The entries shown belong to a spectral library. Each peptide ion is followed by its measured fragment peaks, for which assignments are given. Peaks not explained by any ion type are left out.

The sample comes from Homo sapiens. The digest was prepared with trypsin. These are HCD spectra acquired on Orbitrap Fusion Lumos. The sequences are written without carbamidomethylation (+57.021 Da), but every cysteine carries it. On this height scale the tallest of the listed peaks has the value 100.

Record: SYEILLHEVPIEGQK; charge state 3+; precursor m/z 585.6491
* 101.0714: 3 (immonium Q)
* 102.0553: 4 (immonium E)
* 110.0716: 17 (immonium H)
* 129.1025: 14 (y1-H2O)
* 130.0861: 5 (y1-NH3)
* 136.0757: 29 (immonium Y)
* 147.1127: 11 (y1)
* 183.1493: 2 (int PI-CO)
* 186.0871: 1 (int GQ)
* 199.1803: 1 (int IL-CO)
* 211.1434: 1 (int PI)
* 215.1391: 6 (int EI-CO)
* 223.1077: 100 (a2)
* 227.1756: 3 (int IL)
* 243.1339: 9 (int EI)
* 251.1027: 15 (b2)
* 251.1502: 3 (int LH)
* 258.1455: 1 (y2-NH3)
* 265.1183: 1 (int YE-CO)
* 267.1088: 4 (int HE)
* 293.1139: 2 (int YE)
* 315.1659: 1 (y3-NH3)
* 332.1928: 7 (y3)
* 340.1864: 1 (int PIE)
* 348.1651: 1 (int HEV-H2O)
* 356.2188: 5 (int EIL)
* 366.1767: 3 (int HEV)
* 380.1448: 4 (b3)
* 380.1907: 1 (int LHE)
* 461.2346: 6 (y4)
* 518.7719: 2 (y9++)
* 525.2691: 1 (int PIEGQ)
* 631.8594: 1 (y11++)
* 654.3513: 1 (y6-NH3)
* 671.3714: 17 (y6)
* 753.4186: 1 (y7-NH3)
* 770.4403: 5 (y7)
* 899.4816: 7 (y8)
* 985.4946: 1 (b8)
* 1036.5361: 5 (y9)
Estimated probability: 99%

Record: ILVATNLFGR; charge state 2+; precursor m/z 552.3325
* 120.0808: 13 (immonium F)
* 171.1125: 5 (int VA)
* 175.1186: 12 (y1)
* 199.1806: 100 (a2)
* 227.1753: 73 (b2)
* 326.2421: 4 (b3)
* 379.2105: 6 (y3)
* 606.3347: 5 (y5)
* 707.3834: 27 (y6)
* 778.4189: 48 (y7)
* 877.4877: 63 (y8)
* 990.5654: 15 (y9)
Estimated probability: 99%